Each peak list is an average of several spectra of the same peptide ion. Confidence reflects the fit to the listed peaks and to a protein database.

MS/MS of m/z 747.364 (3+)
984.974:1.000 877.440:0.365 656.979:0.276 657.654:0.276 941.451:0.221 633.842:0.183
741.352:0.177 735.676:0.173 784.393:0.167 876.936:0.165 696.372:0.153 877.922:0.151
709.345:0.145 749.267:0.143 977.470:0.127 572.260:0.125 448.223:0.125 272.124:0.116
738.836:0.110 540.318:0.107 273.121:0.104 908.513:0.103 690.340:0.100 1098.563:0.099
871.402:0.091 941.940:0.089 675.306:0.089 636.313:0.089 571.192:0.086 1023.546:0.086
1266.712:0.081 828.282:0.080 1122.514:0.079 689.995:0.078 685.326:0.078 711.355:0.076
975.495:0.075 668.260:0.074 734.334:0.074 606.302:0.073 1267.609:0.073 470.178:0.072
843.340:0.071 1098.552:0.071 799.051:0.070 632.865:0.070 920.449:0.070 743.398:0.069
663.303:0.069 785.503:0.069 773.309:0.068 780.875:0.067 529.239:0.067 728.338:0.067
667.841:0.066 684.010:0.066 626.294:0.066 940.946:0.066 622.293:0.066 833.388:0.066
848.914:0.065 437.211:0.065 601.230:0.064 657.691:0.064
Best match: DGVSEGQFSHVLLHEMDAIR
Confidence: probable, 90%
Chemical formula: C96H150N28O32S; Theoretical neutral mass: 2239.0692 Da; Share of listed intensity explained: 35%; Cleavages seen: 7 of 19; Order taken from the database: D1-V3, S4-E5, G6-Q7, F8-V11, E15-D17, A18-R20
Interpreted peaks:
- 272.124: b_3
- 470.178: b_5-18
- 572.260: b_11(2+)
- 656.979: y_17(3+)
- 685.326: b_13(2+)
- 734.334: y_6
- 741.352: p-18(3+)
- 784.393: y_13(2+)
- 871.402: y_7
- 876.936: y_15(2+)
- 941.451: b_17(2+)
- 941.940: b_17(2+) 13C
- 984.974: y_17(2+)

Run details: Organism(s): Zea mays. Fragmentation by CID.